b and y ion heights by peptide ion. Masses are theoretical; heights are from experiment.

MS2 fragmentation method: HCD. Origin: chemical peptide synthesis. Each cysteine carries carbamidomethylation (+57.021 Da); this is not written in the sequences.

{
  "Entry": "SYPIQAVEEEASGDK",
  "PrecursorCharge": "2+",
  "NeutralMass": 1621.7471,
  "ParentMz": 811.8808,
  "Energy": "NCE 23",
  "mz_array": [147.113, 251.103, 319.161, 348.155, 406.193, 461.239, 581.765, 589.298, 606.273, 660.335, 686.833, 735.316, 759.404, 768.365, 864.358, 963.427, 1034.464, 1162.522, 1275.606, 1372.659],
  "intensity_array": [1, 4, 1, 4, 1, 1, 2, 1, 1, 3, 100, 3, 1, 1, 6, 8, 11, 11, 3, 7],
  "ann": ["y1", "b2", "y3", "b3", "y4", "b4", "y11^2", "b5", "y6", "b6", "y13^2", "y7", "b7", "y14^2", "y8", "y9", "y10", "y11", "y12", "y13"]
}

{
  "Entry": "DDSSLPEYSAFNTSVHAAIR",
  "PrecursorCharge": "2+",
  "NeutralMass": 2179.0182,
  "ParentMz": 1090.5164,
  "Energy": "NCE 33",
  "mz_array": [175.119, 231.061, 288.203, 318.093, 359.240, 405.125, 430.277, 518.209, 567.336, 666.405, 718.868, 753.437, 783.389, 831.915, 854.484, 888.457, 968.527, 1115.596, 1186.633, 1273.665, 1436.728, 1565.771, 1662.823],
  "intensity_array": [28, 66, 6, 29, 25, 30, 30, 13, 64, 15, 15, 38, 7, 100, 43, 6, 70, 65, 55, 77, 25, 5, 62],
  "ann": ["y1", "b2", "y2", "b3", "y3", "b4", "y4", "b5", "y5", "y6", "y13^2", "y7", "y14^2", "y15^2", "y8", "y16^2", "y9", "y10", "y11", "y12", "y13", "y14", "y15"]
}

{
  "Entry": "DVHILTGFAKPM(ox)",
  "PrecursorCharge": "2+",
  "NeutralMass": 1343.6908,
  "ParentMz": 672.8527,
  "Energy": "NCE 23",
  "mz_array": [166.053, 215.103, 263.106, 352.162, 391.201, 462.238, 465.246, 565.805, 578.330, 590.330, 609.307, 615.339, 666.328, 679.377, 736.399, 767.376, 880.460, 883.467, 954.504, 993.544, 1082.599],
  "intensity_array": [5, 2, 79, 84, 17, 12, 87, 100, 54, 6, 13, 26, 58, 39, 8, 66, 80, 10, 14, 28, 23],
  "ann": ["y1", "b2", "y2", "b3", "y3", "y4", "b4", "y10^2", "b5", "b11^2", "y5", "y11^2", "y6", "b6", "b7", "y7", "y8", "b8", "b9", "y9", "b10"]
}

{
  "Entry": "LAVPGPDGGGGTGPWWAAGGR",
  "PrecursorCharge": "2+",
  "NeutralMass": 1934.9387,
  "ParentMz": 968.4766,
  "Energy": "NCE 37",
  "mz_array": [175.119, 185.128, 232.140, 284.197, 289.162, 360.199, 431.236, 617.315, 749.845, 778.355, 803.395, 826.882, 900.448, 957.469, 1058.517, 1115.538, 1172.560, 1229.581, 1286.603, 1401.629, 1498.682, 1555.704, 1652.756],
  "intensity_array": [25, 62, 8, 4, 42, 51, 79, 49, 44, 11, 15, 51, 41, 63, 23, 26, 36, 37, 100, 38, 15, 19, 17],
  "ann": ["y1", "b2", "y2", "b3", "y3", "y4", "y5", "y6", "y16^2", "y17^2", "y7", "y18^2", "y8", "y9", "y10", "y11", "y12", "y13", "y14", "y15", "y16", "y17", "y18"]
}

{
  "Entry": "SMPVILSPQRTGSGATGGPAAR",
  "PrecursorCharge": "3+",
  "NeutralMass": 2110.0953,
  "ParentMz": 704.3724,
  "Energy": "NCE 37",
  "mz_array": [175.119, 219.080, 246.156, 316.133, 414.246, 415.201, 471.267, 528.285, 528.289, 579.802, 629.337, 643.832, 692.358, 700.374, 735.874, 757.395, 792.414, 792.416, 844.427, 848.958, 898.492, 901.449, 947.019, 1002.496],
  "intensity_array": [20, 8, 2, 7, 2, 5, 3, 10, 10, 2, 6, 3, 48, 3, 70, 5, 80, 80, 3, 100, 25, 9, 38, 13],
  "ann": ["y1", "b2", "y2", "b3", "y4", "b4", "y5", "b5", "y6", "y13^2", "y7", "y14^2", "y15^2", "y8", "y16^2", "y9", "b16^2", "y17^2", "y10", "y18^2", "y19^2", "y11", "y20^2", "y12"]
}

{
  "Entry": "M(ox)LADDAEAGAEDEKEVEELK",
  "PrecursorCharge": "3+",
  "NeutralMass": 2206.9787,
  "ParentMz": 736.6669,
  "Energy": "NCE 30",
  "mz_array": [147.113, 260.197, 261.127, 332.164, 389.239, 437.748, 447.191, 502.269, 518.282, 559.782, 617.350, 624.304, 633.255, 659.822, 688.333, 723.852, 746.393, 788.373, 823.891, 874.488, 881.405, 938.918, 974.437, 1003.531, 1030.979, 1118.558, 1247.600, 1318.637, 1375.659, 1446.696],
  "intensity_array": [28, 29, 64, 32, 10, 4, 6, 5, 11, 6, 11, 8, 4, 9, 24, 46, 15, 33, 31, 6, 24, 58, 100, 21, 13, 9, 15, 6, 24, 14],
  "ann": ["y1", "y2", "b2", "b3", "y3", "y7^2", "b4", "y8^2", "y4", "y9^2", "y5", "y10^2", "b6", "y11^2", "y12^2", "y13^2", "y6", "y14^2", "y15^2", "y7", "y16^2", "y17^2", "y18^2", "y8", "y19^2", "y9", "y10", "y11", "y12", "y13"]
}

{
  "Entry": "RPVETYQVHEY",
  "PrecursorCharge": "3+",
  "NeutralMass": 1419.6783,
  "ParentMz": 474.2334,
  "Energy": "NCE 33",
  "mz_array": [182.081, 254.161, 292.164, 353.230, 448.183, 482.272, 547.251, 583.320, 675.310, 838.373],
  "intensity_array": [46, 27, 42, 54, 75, 80, 30, 100, 31, 13],
  "ann": ["y1", "b2", "b5^2", "b3", "y3", "b4", "y4", "b5", "y5", "y6"]
}

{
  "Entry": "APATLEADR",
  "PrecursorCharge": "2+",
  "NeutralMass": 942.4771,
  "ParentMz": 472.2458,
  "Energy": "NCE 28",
  "mz_array": [169.097, 175.119, 240.134, 341.182, 361.183, 436.727, 490.226, 603.310, 704.357, 775.394, 872.447],
  "intensity_array": [40, 10, 13, 9, 7, 100, 18, 23, 36, 49, 6],
  "ann": ["b2", "y1", "b3", "b4", "y3", "y8^2", "y4", "y5", "y6", "y7", "y8"]
}

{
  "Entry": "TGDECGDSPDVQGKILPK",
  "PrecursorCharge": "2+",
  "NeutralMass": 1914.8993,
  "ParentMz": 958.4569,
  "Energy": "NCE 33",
  "mz_array": [147.113, 159.076, 244.166, 274.103, 357.250, 403.146, 470.334, 563.177, 620.198, 655.450, 735.225, 757.388, 783.509, 822.257, 882.577, 1034.337, 1094.657, 1133.405, 1181.689, 1261.464, 1296.716, 1353.737, 1559.664, 1672.748],
  "intensity_array": [14, 10, 100, 34, 25, 18, 6, 7, 3, 16, 10, 3, 12, 6, 7, 3, 29, 6, 19, 3, 4, 14, 8, 6],
  "ann": ["y1", "b2", "y2", "b3", "y3", "b4", "y4", "b5", "b6", "y6", "b7", "y14^2", "y7", "b8", "y8", "b10", "y10", "b11", "y11", "b12", "y12", "y13", "b15", "b16"]
}

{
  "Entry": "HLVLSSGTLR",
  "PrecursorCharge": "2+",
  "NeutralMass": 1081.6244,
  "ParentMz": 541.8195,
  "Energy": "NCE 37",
  "mz_array": [175.119, 251.150, 288.203, 350.219, 389.251, 446.272, 463.303, 533.304, 620.336, 733.420, 795.436, 832.489, 945.573],
  "intensity_array": [21, 79, 3, 15, 1, 3, 2, 17, 28, 45, 1, 100, 40],
  "ann": ["y1", "b2", "y2", "b3", "y3", "y4", "b4", "y5", "y6", "y7", "b8", "y8", "y9"]
}

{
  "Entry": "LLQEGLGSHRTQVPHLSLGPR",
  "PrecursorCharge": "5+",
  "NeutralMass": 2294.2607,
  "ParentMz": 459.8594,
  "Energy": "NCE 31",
  "mz_array": [175.119, 227.175, 272.172, 329.193, 355.234, 390.230, 438.756, 442.277, 499.951, 528.962, 529.309, 541.298, 546.301, 547.969, 585.664, 604.671, 642.393, 647.685, 690.371, 779.452, 821.450, 876.505],
  "intensity_array": [11, 23, 3, 22, 4, 7, 32, 32, 13, 15, 100, 7, 6, 78, 12, 49, 39, 45, 9, 12, 12, 18],
  "ann": ["y1", "b2", "y2", "y3", "b3", "y7^2", "y8^2", "y4", "y13^3", "y14^3", "y5", "b5", "b10^2", "y15^3", "y16^3", "y17^3", "y6", "y18^3", "y19^3", "y7", "y15^2", "y8"]
}

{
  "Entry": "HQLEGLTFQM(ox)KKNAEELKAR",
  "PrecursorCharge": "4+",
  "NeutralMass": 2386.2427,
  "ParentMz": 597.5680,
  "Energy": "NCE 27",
  "mz_array": [175.119, 244.171, 246.156, 266.125, 374.251, 390.206, 408.732, 487.335, 536.956, 565.273, 570.638, 616.378, 627.340, 667.366, 670.354, 678.357, 708.049, 731.396, 779.405, 804.930, 855.454, 940.507],
  "intensity_array": [87, 40, 27, 100, 46, 37, 18, 29, 40, 90, 52, 65, 37, 56, 31, 73, 95, 29, 61, 64, 60, 41],
  "ann": ["y1", "y4^2", "y2", "b2", "y3", "b7^2", "y7^2", "y4", "y13^3", "b5", "y14^3", "y5", "y16^3", "y11^2", "y17^3", "b6", "y18^3", "y12^2", "b7", "y13^2", "y14^2", "y16^2"]
}

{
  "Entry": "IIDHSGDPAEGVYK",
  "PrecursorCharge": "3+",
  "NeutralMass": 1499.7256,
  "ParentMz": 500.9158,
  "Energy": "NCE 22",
  "mz_array": [147.113, 227.175, 233.637, 240.134, 283.650, 298.158, 310.176, 312.161, 333.676, 342.202, 369.674, 382.203, 409.245, 418.201, 439.716, 453.719, 466.266, 479.261, 511.743, 518.241, 546.751, 566.293, 580.273, 595.309, 623.315, 637.786, 666.346, 677.817, 694.328, 738.342, 763.398, 835.394, 878.425, 906.432, 935.447, 1022.479, 1092.496, 1191.564],
  "intensity_array": [5, 12, 1, 1, 1, 1, 8, 1, 1, 1, 39, 100, 2, 32, 18, 17, 31, 2, 1, 10, 3, 1, 4, 47, 1, 55, 14, 1, 45, 49, 20, 3, 1, 6, 1, 2, 1, 1],
  "ann": ["y1", "b2", "y4^2", "b4^2", "b5^2", "y5^2", "y2", "b6^2", "y6^2", "b3", "b7^2", "y7^2", "y3", "b8^2", "y8^2", "b9^2", "y4", "b4", "y10^2", "b10^2", "b11^2", "b5", "y11^2", "y5", "b6", "y12^2", "y6", "b13^2", "y13^2", "b7", "y7", "b8", "y8", "b9", "y9", "y10", "b11", "b12"]
}

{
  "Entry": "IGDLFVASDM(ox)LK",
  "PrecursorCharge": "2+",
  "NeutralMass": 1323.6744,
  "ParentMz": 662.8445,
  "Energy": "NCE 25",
  "mz_array": [147.113, 171.113, 260.197, 286.140, 399.224, 407.232, 463.736, 520.278, 522.259, 546.292, 577.792, 606.302, 609.291, 645.361, 680.328, 716.398, 779.397, 803.430, 918.457, 926.465, 1039.549, 1065.492, 1154.576, 1178.576, 1211.598],
  "intensity_array": [6, 7, 4, 66, 20, 6, 2, 1, 10, 29, 1, 1, 36, 20, 100, 9, 96, 1, 2, 83, 10, 2, 8, 2, 14],
  "ann": ["y1", "b2", "y2", "b3", "b4", "y3", "y8^2", "y9^2", "y4", "b5", "y10^2", "y11^2", "y5", "b6", "y6", "b7", "y7", "b8", "b9", "y8", "y9", "b10", "y10", "b11", "y11"]
}